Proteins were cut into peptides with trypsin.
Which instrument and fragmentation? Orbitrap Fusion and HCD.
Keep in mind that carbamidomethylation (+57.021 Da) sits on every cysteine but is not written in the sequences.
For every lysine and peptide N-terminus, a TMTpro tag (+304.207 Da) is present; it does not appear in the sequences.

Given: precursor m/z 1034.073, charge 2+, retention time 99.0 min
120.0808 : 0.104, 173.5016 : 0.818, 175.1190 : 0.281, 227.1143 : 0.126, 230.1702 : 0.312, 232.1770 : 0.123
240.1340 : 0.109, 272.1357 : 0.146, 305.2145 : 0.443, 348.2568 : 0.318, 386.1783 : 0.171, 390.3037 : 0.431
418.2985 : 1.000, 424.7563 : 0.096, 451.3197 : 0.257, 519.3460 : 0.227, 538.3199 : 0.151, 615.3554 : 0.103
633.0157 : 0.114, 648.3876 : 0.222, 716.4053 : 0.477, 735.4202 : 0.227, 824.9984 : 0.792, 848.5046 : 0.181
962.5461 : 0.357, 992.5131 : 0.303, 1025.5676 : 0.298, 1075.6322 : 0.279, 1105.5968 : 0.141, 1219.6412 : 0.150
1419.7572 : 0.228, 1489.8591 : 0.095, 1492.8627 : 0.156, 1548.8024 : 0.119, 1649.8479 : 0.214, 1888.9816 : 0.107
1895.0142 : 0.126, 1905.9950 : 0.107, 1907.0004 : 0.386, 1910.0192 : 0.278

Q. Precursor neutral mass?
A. Multiplying (m/z − 1.00728) by 2 gives a neutral mass of 2066.131 Da.

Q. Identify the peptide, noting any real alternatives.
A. LTESLNIFETIVNNR
Posterior probability: 99%

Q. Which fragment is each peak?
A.
120.08: Imm-F
175.12: y1+
272.14: y2-NH3+
305.21: intact tag
386.18: y3-NH3+
390.30: a1+
418.30: b1+
519.35: b2+
615.36: y5+
648.39: b3+
716.41: y6+
735.42: b4+
848.50: b5+
962.55: b6+
992.51: y8+
1025.57: precursor-NH3++
1075.63: b7+
1105.60: y9+
1219.64: y10+
1419.76: y12+
1548.80: y13+
1649.85: y14+